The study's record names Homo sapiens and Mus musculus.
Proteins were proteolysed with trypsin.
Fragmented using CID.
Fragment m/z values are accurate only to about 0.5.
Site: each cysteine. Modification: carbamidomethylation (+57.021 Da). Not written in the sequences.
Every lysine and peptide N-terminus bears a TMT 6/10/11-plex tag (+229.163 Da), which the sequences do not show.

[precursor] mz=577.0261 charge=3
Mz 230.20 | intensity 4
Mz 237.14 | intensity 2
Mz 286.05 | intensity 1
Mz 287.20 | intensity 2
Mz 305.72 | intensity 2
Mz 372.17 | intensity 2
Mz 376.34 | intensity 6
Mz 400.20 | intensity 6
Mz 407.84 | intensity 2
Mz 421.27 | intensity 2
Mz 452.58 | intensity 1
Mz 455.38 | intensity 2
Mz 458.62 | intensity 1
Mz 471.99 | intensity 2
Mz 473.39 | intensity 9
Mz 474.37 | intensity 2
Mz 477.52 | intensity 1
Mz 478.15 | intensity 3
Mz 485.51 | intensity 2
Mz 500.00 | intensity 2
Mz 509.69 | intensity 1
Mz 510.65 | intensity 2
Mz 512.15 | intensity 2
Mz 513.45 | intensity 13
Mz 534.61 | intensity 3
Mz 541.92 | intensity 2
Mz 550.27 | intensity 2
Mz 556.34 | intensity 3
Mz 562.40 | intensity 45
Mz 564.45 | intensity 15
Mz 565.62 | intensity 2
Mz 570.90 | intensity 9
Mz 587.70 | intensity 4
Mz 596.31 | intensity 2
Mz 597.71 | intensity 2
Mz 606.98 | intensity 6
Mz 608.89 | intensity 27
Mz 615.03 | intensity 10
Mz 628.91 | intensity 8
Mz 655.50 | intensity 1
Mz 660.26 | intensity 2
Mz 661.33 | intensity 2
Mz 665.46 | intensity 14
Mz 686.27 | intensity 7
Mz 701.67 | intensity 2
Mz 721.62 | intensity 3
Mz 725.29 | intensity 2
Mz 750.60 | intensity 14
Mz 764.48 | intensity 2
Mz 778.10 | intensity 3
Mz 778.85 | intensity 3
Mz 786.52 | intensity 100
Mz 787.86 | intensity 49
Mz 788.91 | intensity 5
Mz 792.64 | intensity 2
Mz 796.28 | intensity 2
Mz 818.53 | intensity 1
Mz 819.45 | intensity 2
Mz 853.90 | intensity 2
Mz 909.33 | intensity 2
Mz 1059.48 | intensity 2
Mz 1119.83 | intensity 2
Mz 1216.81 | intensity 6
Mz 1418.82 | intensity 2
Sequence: GIIPPILAETPK with a sodium ion in place of a proton (+21.982 Da); the site is not settled
Reliability: 45%
Other candidates: GILPPILAETPK with a sodium ion in place of a proton (+21.982 Da); the site is not settled, 45%
Mass alone cannot separate the I and L versions.
Measured neutral mass: 1728.056 Da
Interpreted peaks (first sequence): 608.89 y9²⁺, 665.46 y10²⁺, 513.45 b3, 473.39 y2, 628.91 b10²⁺, 400.20 b2, 376.34 y1, 1216.81 y9, 556.34 y3-H2O, 485.51 a3, 1119.83 y8, 287.20 b1, 474.37 y2 isotope